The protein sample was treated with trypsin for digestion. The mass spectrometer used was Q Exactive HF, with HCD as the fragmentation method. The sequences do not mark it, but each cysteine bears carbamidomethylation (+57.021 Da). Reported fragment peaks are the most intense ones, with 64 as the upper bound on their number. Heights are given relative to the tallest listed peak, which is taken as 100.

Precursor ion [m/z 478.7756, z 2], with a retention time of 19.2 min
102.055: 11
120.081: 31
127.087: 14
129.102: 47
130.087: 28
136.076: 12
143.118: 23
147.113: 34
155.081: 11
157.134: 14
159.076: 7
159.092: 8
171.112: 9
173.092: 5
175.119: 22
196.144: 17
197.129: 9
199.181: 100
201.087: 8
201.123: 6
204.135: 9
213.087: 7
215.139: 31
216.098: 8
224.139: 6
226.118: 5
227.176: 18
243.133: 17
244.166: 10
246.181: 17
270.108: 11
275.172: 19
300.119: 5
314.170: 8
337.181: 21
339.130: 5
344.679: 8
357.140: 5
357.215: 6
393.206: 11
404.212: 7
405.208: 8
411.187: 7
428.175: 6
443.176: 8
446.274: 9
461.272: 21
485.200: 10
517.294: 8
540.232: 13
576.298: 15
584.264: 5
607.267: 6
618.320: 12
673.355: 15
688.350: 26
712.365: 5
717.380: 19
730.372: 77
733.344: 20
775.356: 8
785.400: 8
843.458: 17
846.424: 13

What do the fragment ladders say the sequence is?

In neutral form, the 2+ precursor at m/z 478.7756 has a mass of 955.537 Da.

y series, read from the C-terminus, starting from water plus a proton (19.018):
y1 147.113: +128.095 = K
y2 246.181: +99.068 = V
y4 461.272: +215.091 = a gap that may be N + T, or Q + S (this step gives no order)
y5 576.298: +115.026 = D
y6 673.355: +97.057 = P
y7 730.372: +57.017 = G
y8 843.458: +113.086 = L/I
From the last y ion to the whole peptide (MH+): 113.09 = L/I

These steps get as far as LLGPD<215.091>VK, leaving the gaps open. Mass does not tell L from I, so L stands for either.

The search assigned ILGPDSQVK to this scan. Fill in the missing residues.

Gap 215.091 -> SQ (215.091)
The peptide's calculated mass is 955.534 Da.

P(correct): 0.99
Identified fragments: 147.113 is y1 | 246.181 is y2 | 461.272 is y4 | 576.298 is y5 | 673.355 is y6 | 337.181 is y6²⁺ | 730.372 is y7 | 843.458 is y8 | 227.176 is b2 | 129.102 is y1-H2O | 130.087 is y1-NH3 | 357.215 is y3-NH3 | 712.365 is y7-H2O | 199.181 is a2 | 270.108 is int GPD | 300.119 is int PDS | 357.140 is int GPDS | 428.175 is int PDSQ